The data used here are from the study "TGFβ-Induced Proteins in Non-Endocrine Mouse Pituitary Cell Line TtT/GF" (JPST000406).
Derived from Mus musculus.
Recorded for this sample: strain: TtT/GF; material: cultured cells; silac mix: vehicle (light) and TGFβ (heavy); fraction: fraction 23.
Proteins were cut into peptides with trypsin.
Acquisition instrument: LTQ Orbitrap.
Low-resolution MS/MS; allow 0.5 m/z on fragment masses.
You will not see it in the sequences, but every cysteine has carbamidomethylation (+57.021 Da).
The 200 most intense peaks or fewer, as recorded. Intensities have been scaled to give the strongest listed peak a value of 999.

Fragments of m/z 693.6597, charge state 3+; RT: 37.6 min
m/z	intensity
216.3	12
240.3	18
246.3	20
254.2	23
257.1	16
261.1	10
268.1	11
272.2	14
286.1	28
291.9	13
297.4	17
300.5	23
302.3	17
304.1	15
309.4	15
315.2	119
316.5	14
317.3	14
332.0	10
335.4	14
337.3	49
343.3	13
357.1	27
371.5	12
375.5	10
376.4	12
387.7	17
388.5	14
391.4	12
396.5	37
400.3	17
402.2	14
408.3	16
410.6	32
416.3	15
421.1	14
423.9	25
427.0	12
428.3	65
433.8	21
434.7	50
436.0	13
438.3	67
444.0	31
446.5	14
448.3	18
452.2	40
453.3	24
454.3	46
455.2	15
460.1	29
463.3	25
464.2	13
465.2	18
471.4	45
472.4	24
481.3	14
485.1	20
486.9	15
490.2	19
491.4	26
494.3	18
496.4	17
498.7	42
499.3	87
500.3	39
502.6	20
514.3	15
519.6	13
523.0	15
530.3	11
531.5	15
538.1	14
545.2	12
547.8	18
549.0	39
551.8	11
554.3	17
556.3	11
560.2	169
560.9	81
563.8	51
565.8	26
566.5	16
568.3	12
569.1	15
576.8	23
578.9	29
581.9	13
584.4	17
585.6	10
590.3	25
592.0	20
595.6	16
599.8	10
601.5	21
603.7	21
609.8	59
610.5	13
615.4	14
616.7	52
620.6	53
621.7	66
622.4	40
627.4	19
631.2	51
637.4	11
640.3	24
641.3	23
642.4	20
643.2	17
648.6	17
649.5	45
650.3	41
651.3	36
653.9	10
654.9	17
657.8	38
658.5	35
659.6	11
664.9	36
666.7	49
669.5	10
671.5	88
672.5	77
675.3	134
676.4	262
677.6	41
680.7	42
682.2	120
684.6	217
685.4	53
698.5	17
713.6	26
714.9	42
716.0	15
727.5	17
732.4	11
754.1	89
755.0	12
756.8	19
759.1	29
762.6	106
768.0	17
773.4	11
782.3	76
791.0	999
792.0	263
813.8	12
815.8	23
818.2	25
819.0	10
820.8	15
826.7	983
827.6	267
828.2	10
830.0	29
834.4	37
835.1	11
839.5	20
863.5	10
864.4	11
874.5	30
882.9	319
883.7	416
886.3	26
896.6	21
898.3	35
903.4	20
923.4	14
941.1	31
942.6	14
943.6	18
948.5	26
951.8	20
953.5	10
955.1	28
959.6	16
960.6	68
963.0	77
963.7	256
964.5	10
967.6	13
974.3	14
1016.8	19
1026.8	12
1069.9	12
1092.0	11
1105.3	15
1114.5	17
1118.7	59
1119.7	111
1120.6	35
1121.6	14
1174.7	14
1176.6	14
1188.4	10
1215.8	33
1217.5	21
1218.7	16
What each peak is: 438.3 y3, 1119.7 y9, 560.2 y9++, 762.6 y12++, 791.0 y13++, 826.7 y14++, 882.9 y15++, 315.2 b3, 428.3 b4, 499.3 b5, 684.6 b7, 960.6 b9, 500.3 b5 iso1, 1120.6 y9 iso1
Sequence: GPCLAGQYLSEGNCK(+6)PCR(+6)
Posterior probability: 99%
Molecular formula: C72[13C]12H135N27O28S3 | Monoisotopic mass: 2077.9535 Da | Precursor error: +1.8 ppm | Bonds covered: 7 of 17 | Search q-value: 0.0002 | Species: Mus musculus | Order not fixed by the main ion series: G1-C3, Y8-L9, S10-K15, P16-R18